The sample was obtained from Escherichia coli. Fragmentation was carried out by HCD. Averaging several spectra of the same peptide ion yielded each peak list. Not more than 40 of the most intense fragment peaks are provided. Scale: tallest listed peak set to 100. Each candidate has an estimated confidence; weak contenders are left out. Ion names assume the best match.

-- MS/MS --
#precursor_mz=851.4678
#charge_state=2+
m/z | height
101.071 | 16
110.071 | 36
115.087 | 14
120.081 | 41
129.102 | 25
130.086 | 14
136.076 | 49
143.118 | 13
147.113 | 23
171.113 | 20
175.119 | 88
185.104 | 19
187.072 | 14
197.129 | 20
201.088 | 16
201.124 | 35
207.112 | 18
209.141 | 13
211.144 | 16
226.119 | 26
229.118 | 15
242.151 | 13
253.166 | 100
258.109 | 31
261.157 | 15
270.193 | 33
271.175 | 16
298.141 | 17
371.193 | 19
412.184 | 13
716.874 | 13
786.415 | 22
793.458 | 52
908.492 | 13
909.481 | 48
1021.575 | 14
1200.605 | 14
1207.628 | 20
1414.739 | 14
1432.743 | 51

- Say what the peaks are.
  * 101.071 = immonium Q
* 120.081 = immonium F
* 175.119 = y1
* 187.072 = int(GE)
* 201.124 = int(ID-CO)
* 226.119 = int(PQ)
* 229.118 = int(ID)
* 253.166 = b2-NH3
* 270.193 = b2
* 271.175 = y2-NH3
* 412.184 = int(PQGE)
* 716.874 = y13(2+)
* 786.415 = y14-NH3(2+)
* 793.458 = y7
* 908.492 = y8
* 909.481 = b8
* 1021.575 = y9
* 1200.605 = b11
* 1207.628 = y11
* 1414.739 = b13
* 1432.743 = y13

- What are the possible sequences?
  IRPQGEIDFSGTLIR
Confidence in the match: 99%

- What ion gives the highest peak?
  Ion b2-NH3 is the peak at m/z 253.166: the first 2 residues (IR), charge 1+ after loss of ammonia.

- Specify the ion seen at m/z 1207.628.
  At m/z 1207.628: y11, corresponding to the last 11 residues (GEIDFSGTLIR), charge 1+.

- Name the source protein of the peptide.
  Cystathionine beta-lyase MetC (metC, P06721), residues 358 to 372.

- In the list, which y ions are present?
  y1, y7, y8, y9, y11 and y13.